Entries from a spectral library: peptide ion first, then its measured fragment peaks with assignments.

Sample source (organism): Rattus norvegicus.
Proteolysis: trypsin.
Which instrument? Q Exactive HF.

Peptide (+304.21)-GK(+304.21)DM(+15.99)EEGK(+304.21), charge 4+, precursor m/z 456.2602
<peaks>
(110.071, 2142)
(136.039, 316)
(175.119, 336)
(182.045, 468)
(194.647, 839)
(226.164, 784) <y1 2+>
(230.170, 911)
(232.177, 360)
(233.180, 516)
(241.082, 364)
(305.214, 2844) <intact tag>
(323.225, 1482)
(362.236, 634) <b1>
(379.263, 373)
(388.288, 917)
(397.270, 458)
(451.320, 1842) <y1>
(508.341, 5854) <y2>
(593.325, 376) <b5 2+>
(619.373, 928) <y3-H2O>
(637.382, 683) <y3>
(730.407, 393)
(748.425, 523)
(749.429, 1191)
(751.437, 468)
(752.440, 503)
(753.441, 849)
(766.543, 1324) <a2>
(794.538, 3411) <b2>
(811.564, 1052)
(832.468, 837)
(837.580, 1119)
(909.565, 10000) <b3>
(933.513, 286)
(992.601, 1108) <b4-CH4SO>
(1009.628, 663)
(1056.600, 1384) <b4>
(1093.650, 1389)
(1121.644, 1405) <b5-CH4SO>
(1157.648, 315)
</peaks>
Certainty: firm, 99%

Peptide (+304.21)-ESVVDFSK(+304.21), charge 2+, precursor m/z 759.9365
<peaks>
(110.071, 244)
(120.081, 149) <imm. F>
(230.170, 839)
(232.177, 270)
(233.180, 557)
(305.214, 634) <intact tag>
(323.225, 290)
(388.288, 301)
(406.262, 249) <a1>
(434.257, 1155) <b1>
(451.320, 905) <y1>
(521.289, 927) <b2>
(538.352, 965) <y2>
(564.784, 157)
(592.362, 445) <a3>
(602.347, 210) <b3-H2O>
(620.357, 1383) <b3>
(685.420, 2061) <y3>
(719.426, 1265) <b4>
(800.447, 1567) <y4>
(834.452, 3057) <b5>
(899.515, 1116) <y5>
(925.479, 170)
(953.527, 226) <a6>
(981.521, 939) <b6>
(998.584, 344) <y6>
(1068.553, 667) <b7>
(1085.617, 753) <y7>
(1086.552, 224)
(1132.577, 205)
(1214.658, 491)
(1286.694, 484)
(1289.703, 488)
(1340.713, 677)
(1343.724, 684)
(1357.728, 6079)
(1361.740, 6382)
(1387.731, 218)
(1500.854, 431)
(1518.865, 10000) <p>
</peaks>
Certainty: firm, 99%

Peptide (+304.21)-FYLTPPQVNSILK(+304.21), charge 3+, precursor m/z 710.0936
<peaks>
(120.081, 1667) <imm. F>
(136.076, 1331) <imm. Y>
(212.139, 862)
(226.118, 728) <int. PQ>
(230.170, 540)
(305.214, 617) <intact tag>
(323.171, 2236) <int. PPQ>
(394.245, 662)
(422.240, 1039) <int. PPQV>
(451.320, 3865) <y1>
(452.283, 1550) <b1>
(508.341, 1619)
(533.300, 509)
(536.283, 798) <int. PPQVN>
(564.404, 5996) <y2>
(605.304, 844)
(615.346, 2410) <b2>
(623.315, 527) <int. PPQVNS>
(632.367, 1121)
(636.400, 887)
(677.488, 1222) <y3>
(700.435, 532) <a3>
(703.406, 2983)
(728.430, 4116) <b3>
(749.484, 522)
(764.520, 1187) <y4>
(785.444, 1251)
(801.483, 768) <a4>
(811.467, 3357) <b4-H2O>
(829.477, 10000) <b4>
(850.474, 1777)
(878.563, 1456) <y5>
(977.631, 563) <y6>
(1050.535, 1071)
(1068.547, 514)
(1151.641, 538) <b7>
(1299.795, 1846) <y9>
(1966.990, 604)
(1971.003, 686)
(2127.125, 898)
</peaks>
Certainty: firm, 99%

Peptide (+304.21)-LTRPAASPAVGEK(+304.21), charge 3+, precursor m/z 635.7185
<peaks>
(110.071, 817)
(230.170, 751)
(233.180, 566)
(305.214, 799) <intact tag>
(323.225, 1176)
(451.320, 1542) <y1>
(637.384, 1527) <y3>
(658.421, 464) <b3-NH3>
(675.447, 393) <b3>
(736.453, 492) <y4>
(904.543, 793) <y6>
(973.612, 409) <a7>
(1001.608, 773) <b7>
(1112.670, 613)
(1169.696, 1541) <b9>
(1240.772, 1326) <a10>
(1267.763, 390)
(1268.768, 611) <b10>
(1269.793, 2001)
(1325.788, 592) <b11>
(1454.830, 1058) <b12>
(1472.841, 586)
(1566.847, 536)
(1572.868, 551)
(1582.872, 716)
(1584.869, 2568)
(1588.891, 478)
(1589.889, 1270)
(1592.899, 729)
(1593.897, 807)
(1600.935, 717)
(1672.969, 679)
(1675.978, 635)
(1700.980, 443)
(1726.983, 771)
(1729.992, 1059)
(1744.003, 8789)
(1747.013, 10000)
(1775.007, 1010)
(1905.141, 9126) <p>
</peaks>
Certainty: firm, 99%

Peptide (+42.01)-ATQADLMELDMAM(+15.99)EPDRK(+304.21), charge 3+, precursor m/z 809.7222
<peaks>
(110.071, 6621)
(120.081, 3125)
(175.119, 2688)
(197.092, 3761) <b2-H2O>
(212.103, 4462)
(214.119, 3403)
(230.114, 6605)
(230.170, 2455)
(305.215, 2499) <intact tag>
(323.225, 5087)
(325.151, 6854) <b3-H2O>
(343.161, 3708) <b3>
(414.199, 3551) <b4>
(416.178, 4995) <int. TQAD>
(440.283, 4489)
(451.320, 3498) <y1>
(529.226, 4415) <b5>
(574.389, 4282)
(607.421, 3040) <y2>
(784.526, 3816)
(819.502, 3644) <y4>
(921.584, 3022)
(1073.525, 2574)
(1233.659, 3978) <y8-CH4SO>
(1297.658, 4264) <y8>
(1348.685, 3490) <y9-CH4SO>
(1412.680, 3798) <y9>
(1462.768, 6266)
(1526.769, 4296)
(1560.812, 6017)
(1590.812, 8533) <y11-CH4SO>
(1654.807, 6239) <y11>
(1694.845, 5246)
(1721.851, 10000) <y12-CH4SO>
(1786.851, 6854)
(1835.939, 4155)
(1898.934, 2582) <y13>
(1950.966, 5720)
(2022.002, 4303)
(3049.667, 2579)
</peaks>
Certainty: good, 90%
Alternatives: (+42.01)-ATQADLMELDM(+15.99)AMEPDRK(+304.21) (speculative, 5%)

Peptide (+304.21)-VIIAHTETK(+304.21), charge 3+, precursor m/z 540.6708
<peaks>
(110.071, 10000) <imm. H>
(209.103, 538) <int. AH>
(230.170, 428)
(239.114, 572) <int. HT>
(305.214, 698) <intact tag>
(376.288, 638) <a1>
(404.282, 3157) <b1>
(405.779, 302)
(451.319, 1552) <y1>
(517.367, 4641) <b2>
(552.367, 2708) <y2>
(602.456, 416) <a3>
(630.451, 4678) <b3>
(663.399, 457) <y3-H2O>
(673.493, 309) <a4>
(681.410, 2556) <y3>
(700.484, 397)
(701.488, 7690) <b4>
(764.447, 535) <y4-H2O>
(782.457, 4006) <y4>
(838.546, 1116) <b5>
(893.588, 490)
(895.567, 378)
(901.505, 1666) <y5-H2O>
(919.515, 1494) <y5>
(921.583, 766) <b6-H2O>
(939.593, 721) <b6>
(972.542, 546) <y6-H2O>
(990.552, 693) <y6>
(1022.631, 366)
(1050.625, 484) <b7-H2O>
(1281.713, 472)
(1299.722, 554)
(1307.748, 349)
(1441.849, 1246)
(1444.860, 952)
(1458.859, 997)
(1462.871, 1360)
(1601.986, 1591)
(1619.998, 758) <p>
</peaks>
Certainty: firm, 99%